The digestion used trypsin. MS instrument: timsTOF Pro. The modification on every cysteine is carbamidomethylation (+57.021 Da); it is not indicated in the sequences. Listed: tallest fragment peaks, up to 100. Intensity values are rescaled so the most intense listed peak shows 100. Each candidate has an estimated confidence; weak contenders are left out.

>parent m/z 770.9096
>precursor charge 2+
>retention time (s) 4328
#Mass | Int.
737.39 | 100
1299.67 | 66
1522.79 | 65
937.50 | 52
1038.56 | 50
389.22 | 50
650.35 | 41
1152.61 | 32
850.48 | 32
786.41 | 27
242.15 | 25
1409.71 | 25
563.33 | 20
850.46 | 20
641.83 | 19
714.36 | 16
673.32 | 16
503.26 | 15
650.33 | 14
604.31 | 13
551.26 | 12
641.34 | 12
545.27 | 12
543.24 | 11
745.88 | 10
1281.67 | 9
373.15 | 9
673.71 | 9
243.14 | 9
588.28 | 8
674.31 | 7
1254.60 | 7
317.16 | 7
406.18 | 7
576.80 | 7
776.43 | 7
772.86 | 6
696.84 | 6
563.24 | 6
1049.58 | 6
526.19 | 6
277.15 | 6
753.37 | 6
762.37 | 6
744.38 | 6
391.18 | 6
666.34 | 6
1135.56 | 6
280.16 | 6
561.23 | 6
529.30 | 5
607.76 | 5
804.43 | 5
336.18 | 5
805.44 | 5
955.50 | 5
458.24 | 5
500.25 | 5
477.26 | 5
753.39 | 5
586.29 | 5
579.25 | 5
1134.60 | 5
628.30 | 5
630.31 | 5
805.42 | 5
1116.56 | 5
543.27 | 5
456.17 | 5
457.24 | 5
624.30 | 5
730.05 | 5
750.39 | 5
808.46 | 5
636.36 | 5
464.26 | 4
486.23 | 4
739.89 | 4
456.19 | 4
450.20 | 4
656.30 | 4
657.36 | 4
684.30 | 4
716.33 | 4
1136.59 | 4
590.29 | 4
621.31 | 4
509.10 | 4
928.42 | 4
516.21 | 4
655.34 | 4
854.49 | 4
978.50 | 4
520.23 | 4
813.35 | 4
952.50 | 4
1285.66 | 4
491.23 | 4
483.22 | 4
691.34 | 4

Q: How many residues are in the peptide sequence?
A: The peptide is 14 residues long.

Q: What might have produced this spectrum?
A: IQFNTSISSFGAIR
ID confidence: almost certain, 99%
Other possibilities: n/a

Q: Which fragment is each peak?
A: y7 (737.39), y12 (1299.67), y9 (937.50), y10 (1038.56), b3 (389.22), y6 (650.35), y11 (1152.61), y8 (850.48), b7-H2O (786.41), b2 (242.15), y13-H2O (1409.71), y5 (563.33), y12-NH3^2 (641.83), y13^2 (714.36), b6-H2O (673.32), b4 (503.26), y12^2 (650.33), b5 (604.31), y12-H2O^2 (641.34), y12-H2O (1281.67), b6-NH3 (674.31), y11^2 (576.80), a7 (776.43), y11-NH3 (1135.56), b7 (804.43), y11-H2O (1134.60), b4-NH3 (486.23), b9 (978.50), int QFNT (491.23), b6 (691.34)

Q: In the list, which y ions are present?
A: y5, y6, y7, y8, y9, y10, y11, y12 and y13.

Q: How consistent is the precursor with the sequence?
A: Theoretical m/z 770.9095; mass error +0.1 ppm.